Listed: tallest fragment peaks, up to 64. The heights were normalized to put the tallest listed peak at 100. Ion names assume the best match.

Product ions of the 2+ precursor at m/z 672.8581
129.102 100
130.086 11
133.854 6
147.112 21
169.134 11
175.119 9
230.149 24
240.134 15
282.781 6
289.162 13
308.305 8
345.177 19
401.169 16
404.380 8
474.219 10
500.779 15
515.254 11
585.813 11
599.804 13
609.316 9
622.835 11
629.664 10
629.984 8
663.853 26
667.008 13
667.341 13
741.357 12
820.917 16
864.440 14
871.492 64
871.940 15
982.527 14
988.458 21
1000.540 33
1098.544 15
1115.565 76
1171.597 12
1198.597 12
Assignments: 147.112 y1 +K, 871.492 y7, 1000.540 y8 +E, 500.779 y8^2, 1115.565 y9 +D, 230.149 b2 +TK, 345.177 b3 +D, 474.219 b4 +E, 1198.597 b10, 599.804 b10^2, 129.102 y1-18, 130.086 y1-17, 982.527 y8-18, 1098.544 y9-17, 663.853 parent-18^2, 515.254 int(QRET)
Possible sequences: {"TKDEPQRETLK": "good"}
Theoretical neutral mass: 1343.7045 Da; Intensity explained: 65%; Bond coverage: 4 of 10; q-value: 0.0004; Source protein: CD9 antigen (CD9, P21926); Residues: 134-144; Taxon: Homo sapiens; Residues the ladder does not order: T1-K2, P5-L10

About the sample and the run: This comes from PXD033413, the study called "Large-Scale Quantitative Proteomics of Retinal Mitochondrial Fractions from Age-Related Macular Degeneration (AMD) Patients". Material from Homo sapiens was analysed. Recorded for this sample: material: retinal pigment epithelium, organelle-enriched fraction; clinical group: no AMD (Minnesota Grading System stage 1). The peptides result from digestion with trypsin. The experiment used Orbitrap Fusion Lumos as its mass spectrometer.